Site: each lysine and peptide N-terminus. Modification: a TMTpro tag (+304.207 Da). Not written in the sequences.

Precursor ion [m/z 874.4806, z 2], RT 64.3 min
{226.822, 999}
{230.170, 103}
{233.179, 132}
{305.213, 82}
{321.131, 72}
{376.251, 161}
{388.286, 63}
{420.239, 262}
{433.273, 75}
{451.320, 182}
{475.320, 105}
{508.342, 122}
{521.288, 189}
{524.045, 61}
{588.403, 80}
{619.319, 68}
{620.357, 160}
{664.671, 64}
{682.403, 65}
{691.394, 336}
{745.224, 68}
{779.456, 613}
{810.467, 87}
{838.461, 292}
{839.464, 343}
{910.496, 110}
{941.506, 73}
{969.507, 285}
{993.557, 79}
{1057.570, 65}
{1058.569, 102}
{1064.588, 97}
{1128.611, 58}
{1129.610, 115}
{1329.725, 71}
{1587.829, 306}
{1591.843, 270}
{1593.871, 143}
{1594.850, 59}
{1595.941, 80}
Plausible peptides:
1) DTVAFMPSSGK - 99%
PTMs: only the fixed ones | Molecular formula: C65[13C]14H128N14[15N]4O23S | Explained intensity: 45% | Cleavages seen: 9 of 10 | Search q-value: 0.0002 | Source protein: DNA polymerase III subunit gamma/tau (dnaX, Q6MH32) | Taxon: Bdellovibrio bacteriovorus | Neutral mass: 1746.947 Da | Order not fixed by the main ion series: none
Assignments: 451.320 [y1 +K], 508.342 [y2 +G], 682.403 [y4 +SS], 779.456 [y5 +P], 910.496 [y6 +M], 1057.570 [y7 +F], 1128.611 [y8 +A], 420.239 [b1 +D], 521.288 [b2 +T], 620.357 [b3 +V], 691.394 [b4 +A], 838.461 [b5 +F], 969.507 [b6 +M], 810.467 [a5], 941.506 [a6], 305.213 [intact tag]

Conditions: Species: Bdellovibrio bacteriovorus HD100. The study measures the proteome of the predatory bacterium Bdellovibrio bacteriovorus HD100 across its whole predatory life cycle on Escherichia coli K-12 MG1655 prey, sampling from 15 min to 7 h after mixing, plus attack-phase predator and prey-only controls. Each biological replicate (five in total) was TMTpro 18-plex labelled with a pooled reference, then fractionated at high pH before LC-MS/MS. Proteins were digested with trypsin. Recorded on Orbitrap Fusion Lumos.